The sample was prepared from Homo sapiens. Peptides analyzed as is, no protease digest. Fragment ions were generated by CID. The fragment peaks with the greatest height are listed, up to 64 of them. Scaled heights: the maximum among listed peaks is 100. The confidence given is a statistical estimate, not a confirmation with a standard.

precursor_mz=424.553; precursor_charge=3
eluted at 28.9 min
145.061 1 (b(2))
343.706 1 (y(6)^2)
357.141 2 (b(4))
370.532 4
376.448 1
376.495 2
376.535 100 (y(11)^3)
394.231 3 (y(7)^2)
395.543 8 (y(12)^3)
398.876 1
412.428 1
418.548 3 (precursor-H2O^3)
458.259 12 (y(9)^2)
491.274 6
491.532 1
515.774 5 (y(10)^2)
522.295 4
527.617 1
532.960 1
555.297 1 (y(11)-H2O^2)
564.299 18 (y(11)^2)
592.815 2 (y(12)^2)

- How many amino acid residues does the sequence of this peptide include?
  Residue count: 13.

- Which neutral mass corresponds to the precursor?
  M = (m/z − 1.00728) × 3 = 1270.637 Da.

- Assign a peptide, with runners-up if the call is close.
  SGPDGATGRGQRI - confident, 99%